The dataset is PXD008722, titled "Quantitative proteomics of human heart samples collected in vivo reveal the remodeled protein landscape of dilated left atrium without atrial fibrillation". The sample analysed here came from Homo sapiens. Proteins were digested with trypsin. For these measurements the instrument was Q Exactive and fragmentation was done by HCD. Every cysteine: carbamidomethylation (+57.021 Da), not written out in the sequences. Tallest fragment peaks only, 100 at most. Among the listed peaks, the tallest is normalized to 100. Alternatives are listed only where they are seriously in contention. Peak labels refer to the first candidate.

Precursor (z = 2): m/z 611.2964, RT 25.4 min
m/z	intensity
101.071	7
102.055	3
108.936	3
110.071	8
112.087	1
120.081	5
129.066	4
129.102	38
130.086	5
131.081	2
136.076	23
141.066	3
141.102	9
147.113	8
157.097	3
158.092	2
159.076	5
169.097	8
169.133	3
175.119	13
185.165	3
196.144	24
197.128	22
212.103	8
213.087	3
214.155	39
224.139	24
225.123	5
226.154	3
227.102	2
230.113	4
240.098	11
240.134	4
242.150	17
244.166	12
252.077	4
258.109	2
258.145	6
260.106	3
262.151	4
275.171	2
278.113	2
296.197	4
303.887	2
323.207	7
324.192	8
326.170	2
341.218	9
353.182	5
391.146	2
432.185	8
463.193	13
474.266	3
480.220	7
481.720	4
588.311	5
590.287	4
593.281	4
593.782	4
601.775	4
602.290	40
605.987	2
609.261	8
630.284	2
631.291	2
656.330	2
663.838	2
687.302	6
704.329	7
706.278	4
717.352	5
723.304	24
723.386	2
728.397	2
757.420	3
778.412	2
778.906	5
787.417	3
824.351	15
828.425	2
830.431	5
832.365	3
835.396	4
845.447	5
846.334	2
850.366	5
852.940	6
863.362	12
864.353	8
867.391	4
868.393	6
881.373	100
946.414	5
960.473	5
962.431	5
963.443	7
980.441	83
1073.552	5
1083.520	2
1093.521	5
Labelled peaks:
mz,ion
175.119,y1+ +R
262.151,y2+ +S
480.220,y3+ +W(diox)
609.261,y4+ +E
723.304,y5+ +N
824.351,y6+ +T
881.373,y7+ +G
980.441,y8+ +V
1093.521,y9+ +L
242.150,b2+ +QL
341.218,b3+ +V
158.092,y1-NH3+
463.193,y3-NH3+
706.278,y5-NH3+
863.362,y7-H2O+
864.353,y7-NH3+
432.185,y7-H2O++
962.431,y8-H2O+
481.720,y8-H2O++
224.139,b2-H2O+
225.123,b2-NH3+
323.207,b3-H2O+
324.192,b3-NH3+
101.071,a1+
214.155,a2+
602.290,precursor-H2O++
129.102,int(VG-CO)
131.081,int(GT-CO)
141.066,int(GT-H2O)
157.097,int(VG)
159.076,int(GT)
240.134,int(VGT-H2O)
258.145,int(VGT)
102.055,imm. E
112.087,imm. R-NH3
Candidate: QLVGTNEW(diox)SR (90%)
Modified residues: dioxidation on W8 | Formula: C51H80N16O19 | Theoretical neutral mass: 1220.5786 Da | Bond coverage: 9 of 9 | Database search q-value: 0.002 | Organism: Homo sapiens | Measured neutral mass: 1220.578 Da | Stretches of unproven order: none